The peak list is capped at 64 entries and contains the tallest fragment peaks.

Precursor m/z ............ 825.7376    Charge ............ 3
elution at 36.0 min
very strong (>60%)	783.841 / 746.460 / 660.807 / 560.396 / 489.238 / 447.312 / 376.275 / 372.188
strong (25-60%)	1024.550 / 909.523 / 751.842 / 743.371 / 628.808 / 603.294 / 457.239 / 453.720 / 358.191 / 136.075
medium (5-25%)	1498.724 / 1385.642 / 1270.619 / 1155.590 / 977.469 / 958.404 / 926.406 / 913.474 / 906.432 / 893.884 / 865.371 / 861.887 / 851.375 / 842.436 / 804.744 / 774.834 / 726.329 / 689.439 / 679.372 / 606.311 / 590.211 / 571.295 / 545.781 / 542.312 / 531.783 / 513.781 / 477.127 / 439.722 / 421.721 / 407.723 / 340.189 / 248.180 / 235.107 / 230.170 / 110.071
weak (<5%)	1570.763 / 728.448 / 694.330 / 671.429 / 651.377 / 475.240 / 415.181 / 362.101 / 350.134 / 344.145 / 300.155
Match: (tmt)-M(ox)TQHYALDDMDYGELAK(tmt)
Probability: 99%
Formula: C102[13C]8H169N23[15N]2O35S2; Calculated mass: 2474.1863 Da; Error: +1.9 ppm; Intensity explained: 80%; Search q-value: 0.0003; Source protein: Bacterioferritin (DQK91_16975, A0A6P1ZEG7); Protein positions: 29-45; Species: Oceanidesulfovibrio marinus; Neutral mass: 2474.191 Da; Peptide ends: one end was not made by the enzyme
Assignments: 110.07 (immonium H); 136.08 (immonium Y); 230.17 (whole tag); 235.11 (internal-YA); 300.16 (internal-ALD); 344.15 (internal-LDD); 350.13 (internal-YGE); 362.10 (internal-DDM); 372.19 (b4 2+); 376.28 (y1); 415.18 (internal-ALDD); 447.31 (y2); 453.72 (b5 2+); 477.13 (internal-DDMD); 489.24 (b6 2+); 542.31 (b3-CH4SO); 545.78 (b7 2+); 560.40 (y3); 603.29 (b8 2+); 606.31 (b3); 660.81 (b9 2+); 671.43 (y4-H2O); 679.37 (b4-CH4SO); 689.44 (y4); 726.33 (b10 2+); 728.45 (y5-H2O); 743.37 (b4); 746.46 (y5); 774.83 (b11-H2O 2+); 783.84 (b11 2+); 842.44 (b5-CH4SO); 865.37 (b12 2+); 893.88 (b13 2+); 906.43 (b5); 909.52 (y6); 913.47 (b6-CH4SO); 958.40 (b14 2+); 977.47 (b6); 1024.55 (y7); 1155.59 (y8); 1270.62 (y9); 1385.64 (y10); 1498.72 (y11)

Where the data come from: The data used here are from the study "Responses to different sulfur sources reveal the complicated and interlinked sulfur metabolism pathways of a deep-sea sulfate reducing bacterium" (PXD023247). Origin (species): Oceanidesulfovibrio marinus. Proteins were proteolysed with trypsin. Setup: Q Exactive Plus, HCD.